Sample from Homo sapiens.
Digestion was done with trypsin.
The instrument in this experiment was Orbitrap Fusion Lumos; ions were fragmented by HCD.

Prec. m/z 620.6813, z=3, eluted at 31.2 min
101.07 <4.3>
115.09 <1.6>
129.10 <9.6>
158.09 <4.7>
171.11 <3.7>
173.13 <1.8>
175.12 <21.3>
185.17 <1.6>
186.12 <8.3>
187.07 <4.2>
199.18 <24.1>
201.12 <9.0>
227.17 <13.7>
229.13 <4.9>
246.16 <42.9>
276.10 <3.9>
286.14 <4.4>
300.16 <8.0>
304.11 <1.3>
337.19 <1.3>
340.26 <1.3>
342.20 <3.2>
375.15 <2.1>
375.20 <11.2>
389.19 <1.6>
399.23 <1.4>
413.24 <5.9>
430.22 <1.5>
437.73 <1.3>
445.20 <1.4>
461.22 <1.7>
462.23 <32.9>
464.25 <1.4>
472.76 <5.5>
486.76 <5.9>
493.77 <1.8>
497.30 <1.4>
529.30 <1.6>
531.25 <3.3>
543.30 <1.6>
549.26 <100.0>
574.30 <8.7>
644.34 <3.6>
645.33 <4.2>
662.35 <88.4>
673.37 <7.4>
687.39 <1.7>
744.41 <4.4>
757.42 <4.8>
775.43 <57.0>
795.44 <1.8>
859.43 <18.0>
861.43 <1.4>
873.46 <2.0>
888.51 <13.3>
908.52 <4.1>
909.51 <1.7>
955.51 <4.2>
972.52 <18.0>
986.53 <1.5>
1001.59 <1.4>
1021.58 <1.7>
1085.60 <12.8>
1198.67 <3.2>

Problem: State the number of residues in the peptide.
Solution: Number of residues: 17.

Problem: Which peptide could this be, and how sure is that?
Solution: GKM(ox)QLVADLLLLSSEAR (prob. 0.99)

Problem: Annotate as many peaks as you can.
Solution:
101.07: immonium Q
158.09: y1-NH3
171.11: int(VA)
173.13: int(LS-CO)
175.12: y1
186.12: b2
187.07: int(AD)
199.18: int(LL-CO)
201.12: int(LS)
227.17: int(LL)
229.13: y2-NH3
246.16: y2
276.10: int(M(ox)Q)
286.14: int(VAD)
300.16: int(ADL)
304.11: int(SSE)
337.19: b6(2+)
340.26: int(LLL)
342.20: int(DLL)
375.20: y3
399.23: int(LVAD)
413.24: int(ADLL)
430.22: b8(2+)
445.20: y4-NH3
461.22: b4
462.23: y4
486.76: b9(2+)
531.25: y5-H2O
543.30: b10(2+)
549.26: y5
574.30: b5
644.34: y6-H2O
662.35: y6
673.37: b6
744.41: b7
757.42: y7-H2O
775.43: y7
795.44: b8-CH4SO
859.43: b8
888.51: y8
908.52: b9-CH4SO
972.52: b9
1085.60: b10

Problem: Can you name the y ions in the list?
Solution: y1, y2, y3, y4, y5, y6, y7 and y8.

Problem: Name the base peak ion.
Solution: For m/z 549.26, the assignment is y5: the last 5 residues (SSEAR), charge 1+.